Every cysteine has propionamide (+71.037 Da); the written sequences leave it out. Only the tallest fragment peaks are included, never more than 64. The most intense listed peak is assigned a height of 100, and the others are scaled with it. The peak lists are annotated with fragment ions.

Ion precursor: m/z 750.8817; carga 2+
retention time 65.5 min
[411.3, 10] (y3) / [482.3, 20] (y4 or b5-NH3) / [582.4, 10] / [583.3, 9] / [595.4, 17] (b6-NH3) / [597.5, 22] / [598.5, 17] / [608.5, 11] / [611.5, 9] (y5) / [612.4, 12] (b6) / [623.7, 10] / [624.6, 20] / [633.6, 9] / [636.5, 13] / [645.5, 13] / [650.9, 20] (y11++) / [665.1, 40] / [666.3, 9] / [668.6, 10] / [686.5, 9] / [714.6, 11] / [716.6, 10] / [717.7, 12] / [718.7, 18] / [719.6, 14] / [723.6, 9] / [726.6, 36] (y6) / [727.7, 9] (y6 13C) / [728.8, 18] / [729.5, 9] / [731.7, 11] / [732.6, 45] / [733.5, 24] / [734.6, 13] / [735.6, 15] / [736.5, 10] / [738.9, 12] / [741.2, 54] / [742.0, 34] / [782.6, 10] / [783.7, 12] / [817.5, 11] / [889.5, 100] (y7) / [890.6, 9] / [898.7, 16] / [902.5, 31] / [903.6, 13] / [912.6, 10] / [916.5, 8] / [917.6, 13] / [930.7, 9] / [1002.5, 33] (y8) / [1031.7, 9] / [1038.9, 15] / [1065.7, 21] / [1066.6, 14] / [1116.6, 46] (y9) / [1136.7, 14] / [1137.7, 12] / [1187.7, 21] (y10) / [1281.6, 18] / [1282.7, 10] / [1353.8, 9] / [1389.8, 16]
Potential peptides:
1. ISLANLYDEAYTK	0.99
PTMs: none
Mass error: -1.3 ppm
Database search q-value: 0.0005
Protein match: Aminotransferase (CD630_25150, Q182K1)
Location: 509-521
Species: Clostridioides difficile
Residues the ladder does not order: I1-S2, E9-A10, Y11-K13

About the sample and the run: The sample originates from Clostridioides difficile 630. The sample: strain: 630Δerm; material: cells; extract: cytosolic protein fraction; medium: brain heart infusion (BHI) complex medium; time: late exponential phase; internal standard: 15N-labelled cells grown on 15N-CDCM. Digestion of the proteins employed trypsin. Recorded with CID fragmentation (instrument: LTQ Orbitrap Velos). Expect fragment mass errors of up to 0.5 m/z.